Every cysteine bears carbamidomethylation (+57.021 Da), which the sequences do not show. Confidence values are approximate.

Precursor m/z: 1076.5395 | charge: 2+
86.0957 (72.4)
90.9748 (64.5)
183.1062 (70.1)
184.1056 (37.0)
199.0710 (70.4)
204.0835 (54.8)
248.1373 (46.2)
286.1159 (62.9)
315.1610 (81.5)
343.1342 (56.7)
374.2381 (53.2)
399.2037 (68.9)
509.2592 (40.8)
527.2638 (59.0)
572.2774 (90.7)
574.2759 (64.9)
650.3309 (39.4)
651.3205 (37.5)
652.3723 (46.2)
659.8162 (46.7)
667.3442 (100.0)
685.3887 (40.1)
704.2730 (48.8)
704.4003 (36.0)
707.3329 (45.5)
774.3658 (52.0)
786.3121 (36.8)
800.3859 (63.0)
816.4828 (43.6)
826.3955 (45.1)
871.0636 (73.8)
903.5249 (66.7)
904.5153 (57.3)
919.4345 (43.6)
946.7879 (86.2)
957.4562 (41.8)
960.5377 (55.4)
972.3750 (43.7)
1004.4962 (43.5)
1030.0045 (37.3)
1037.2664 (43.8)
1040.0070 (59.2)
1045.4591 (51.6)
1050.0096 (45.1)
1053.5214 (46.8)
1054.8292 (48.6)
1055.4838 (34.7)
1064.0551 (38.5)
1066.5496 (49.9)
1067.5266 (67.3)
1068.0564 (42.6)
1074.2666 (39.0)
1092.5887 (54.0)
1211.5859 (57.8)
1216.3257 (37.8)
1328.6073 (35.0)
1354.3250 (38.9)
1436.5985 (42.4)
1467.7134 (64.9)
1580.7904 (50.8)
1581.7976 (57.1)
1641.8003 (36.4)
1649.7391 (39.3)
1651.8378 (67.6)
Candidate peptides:
#1 GSLGWAIDMNFGSLESLVQK, 99%
Modifications: none
Calculated monoisotopic mass: 2151.0670 Da
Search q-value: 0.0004
Source protein: Superoxide dismutase (L484_011225, W9RUJ9)
Location: 122-141
Measured neutral mass: 2151.064 Da
Stretches of unproven order: G1-S2, L3-G4, M9-N10, L14-L17, V18-K20
Assigned peaks:
86.0957 (72.4) imm L/I
90.9748 (64.5) n/a
183.1062 (70.1) n/a
184.1056 (37.0) n/a
199.0710 (70.4) n/a
204.0835 (54.8) n/a
248.1373 (46.2) n/a
286.1159 (62.9) n/a
315.1610 (81.5) b4
343.1342 (56.7) n/a
374.2381 (53.2) y3
399.2037 (68.9) n/a
509.2592 (40.8) n/a
527.2638 (59.0) n/a
572.2774 (90.7) b6
574.2759 (64.9) n/a
650.3309 (39.4) n/a
651.3205 (37.5) n/a
652.3723 (46.2) n/a
659.8162 (46.7) n/a
667.3442 (100.0) b7-H2O
685.3887 (40.1) y6-H2O
704.2730 (48.8) n/a
704.4003 (36.0) n/a
707.3329 (45.5) n/a
774.3658 (52.0) n/a
786.3121 (36.8) n/a
800.3859 (63.0) b8
816.4828 (43.6) y7
826.3955 (45.1) n/a
871.0636 (73.8) n/a
903.5249 (66.7) y8
904.5153 (57.3) n/a
919.4345 (43.6) n/a
946.7879 (86.2) n/a
957.4562 (41.8) n/a
960.5377 (55.4) y9
972.3750 (43.7) n/a
1004.4962 (43.5) y18²⁺
1030.0045 (37.3) n/a
1037.2664 (43.8) n/a
1040.0070 (59.2) n/a
1045.4591 (51.6) b10
1050.0096 (45.1) n/a
1053.5214 (46.8) n/a
1054.8292 (48.6) n/a
1055.4838 (34.7) n/a
1064.0551 (38.5) n/a
1066.5496 (49.9) n/a
1067.5266 (67.3) precursor-H2O²⁺
1068.0564 (42.6) n/a
1074.2666 (39.0) n/a
1092.5887 (54.0) n/a
1211.5859 (57.8) n/a
1216.3257 (37.8) n/a
1328.6073 (35.0) n/a
1354.3250 (38.9) n/a
1436.5985 (42.4) n/a
1467.7134 (64.9) y13
1580.7904 (50.8) y14
1581.7976 (57.1) y14 13C
1641.8003 (36.4) n/a
1649.7391 (39.3) n/a
1651.8378 (67.6) y15

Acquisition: The specimen is from Morus alba. Sample conditions: material: suspension culture cells; extract: total protein, phenol extraction, tryptic digest; time: 24 h. Enzymatic digestion was performed using trypsin. Setup: 6550 iFunnel Q-TOF LC/MS, CID.